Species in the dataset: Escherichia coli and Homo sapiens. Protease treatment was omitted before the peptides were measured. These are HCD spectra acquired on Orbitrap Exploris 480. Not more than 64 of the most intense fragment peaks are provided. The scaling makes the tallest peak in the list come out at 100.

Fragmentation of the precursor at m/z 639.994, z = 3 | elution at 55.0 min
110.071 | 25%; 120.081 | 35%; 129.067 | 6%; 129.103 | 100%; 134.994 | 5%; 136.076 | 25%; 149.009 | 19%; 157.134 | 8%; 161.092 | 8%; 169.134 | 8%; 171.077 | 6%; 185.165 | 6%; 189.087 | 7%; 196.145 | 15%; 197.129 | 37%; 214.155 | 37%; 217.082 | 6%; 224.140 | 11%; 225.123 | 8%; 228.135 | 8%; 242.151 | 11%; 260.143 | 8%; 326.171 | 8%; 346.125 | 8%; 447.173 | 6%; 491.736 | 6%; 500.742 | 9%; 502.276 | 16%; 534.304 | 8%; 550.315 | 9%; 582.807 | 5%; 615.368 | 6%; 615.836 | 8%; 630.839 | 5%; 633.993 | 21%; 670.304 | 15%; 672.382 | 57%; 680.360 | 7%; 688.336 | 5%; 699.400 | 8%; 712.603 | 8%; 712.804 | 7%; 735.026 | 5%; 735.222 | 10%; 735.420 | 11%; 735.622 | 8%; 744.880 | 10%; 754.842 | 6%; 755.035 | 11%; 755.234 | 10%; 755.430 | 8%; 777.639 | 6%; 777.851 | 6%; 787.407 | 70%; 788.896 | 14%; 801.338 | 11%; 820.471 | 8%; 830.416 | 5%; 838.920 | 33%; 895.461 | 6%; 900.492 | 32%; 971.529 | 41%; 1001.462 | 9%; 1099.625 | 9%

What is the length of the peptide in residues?
The peptide is 17 residues long.

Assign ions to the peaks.
| m/z | ion |
|---|---|
| 161.092 | int TS-CO |
| 171.077 | int TS-H2O |
| 189.087 | int TS |
| 214.155 | a2 |
| 217.082 | int SE |
| 224.140 | b2-H2O |
| 225.123 | b2-NH3 |
| 228.135 | int LN |
| 242.151 | b2 |
| 260.143 | int MK |
| 326.171 | b3-NH3 |
| 346.125 | int SEE |
| 447.173 | int TSEE |
| 500.742 | b9-H2O²⁺ |
| 502.276 | y4 |
| 550.315 | y10²⁺ |
| 615.836 | y11²⁺ |
| 633.993 | precursor-H2O³⁺ |
| 670.304 | b6-H2O |
| 672.382 | y6 |
| 680.360 | y12²⁺ |
| 744.880 | y13²⁺ |
| 787.407 | y7 |
| 838.920 | y15²⁺ |
| 895.461 | y16²⁺ |
| 900.492 | y8 |
| 971.529 | y9 |
| 1001.462 | b9-NH3 |
| 1099.625 | y10 |

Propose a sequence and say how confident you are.
QLTSEEMKAIDGLNRNV
Assignment confidence: very high
Alternative assignments: none found

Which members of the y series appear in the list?
y4, y6, y7, y8, y9, y10, y11, y12, y13, y15 and y16.